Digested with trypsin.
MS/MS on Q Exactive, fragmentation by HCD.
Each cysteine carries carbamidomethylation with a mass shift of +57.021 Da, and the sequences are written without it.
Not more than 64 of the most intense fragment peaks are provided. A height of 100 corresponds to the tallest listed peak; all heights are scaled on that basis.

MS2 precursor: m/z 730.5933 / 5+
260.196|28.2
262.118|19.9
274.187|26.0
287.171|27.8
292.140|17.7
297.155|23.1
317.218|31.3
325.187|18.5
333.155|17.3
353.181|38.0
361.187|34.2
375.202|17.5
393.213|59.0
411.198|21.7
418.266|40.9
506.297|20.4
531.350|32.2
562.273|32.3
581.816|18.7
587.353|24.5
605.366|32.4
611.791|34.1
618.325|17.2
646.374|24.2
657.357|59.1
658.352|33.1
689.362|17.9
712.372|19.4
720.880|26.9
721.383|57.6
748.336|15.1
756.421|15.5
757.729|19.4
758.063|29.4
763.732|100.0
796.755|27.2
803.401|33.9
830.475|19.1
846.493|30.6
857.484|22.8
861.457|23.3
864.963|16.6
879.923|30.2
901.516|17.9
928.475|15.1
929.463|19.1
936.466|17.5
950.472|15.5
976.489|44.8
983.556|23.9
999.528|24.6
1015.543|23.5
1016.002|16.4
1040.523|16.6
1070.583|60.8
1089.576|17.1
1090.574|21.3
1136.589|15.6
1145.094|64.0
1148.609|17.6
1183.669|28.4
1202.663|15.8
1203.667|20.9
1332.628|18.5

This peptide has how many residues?
It contains 35 residues.

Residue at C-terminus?
Leucine or isoleucine, L/I.

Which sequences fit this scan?
* VLTKYPQANFVVPGHGNVGEGTSIISHTVDITGKI (prob. 99%)

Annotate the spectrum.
{"260.196": "y2", "287.171": "internal-TGK", "292.140": "internal-PGH", "297.155": "internal-PQA", "317.218": "y3", "333.155": "internal-ANF", "361.187": "internal-NFV", "375.202": "internal-TKY-H2O", "393.213": "internal-TKY", "411.198": "internal-PQAN", "418.266": "y4", "506.297": "internal-LTKY", "531.350": "y5", "562.273": "internal-PGHGNV", "581.816": "b10++", "587.353": "b5-H2O", "605.366": "b5", "646.374": "y6", "712.372": "y21+++", "763.732": "y23+++", "796.755": "y24+++", "830.475": "b7", "846.493": "y8", "901.516": "b8", "983.556": "y9", "999.528": "y20++", "1070.583": "y10", "1136.589": "y23-NH3++", "1145.094": "y23++", "1183.669": "y11"}

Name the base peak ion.
m/z 763.732 is y23+++: the last 23 residues (PGHGNVGEGTSIISHTVDITGKI), charge 3+.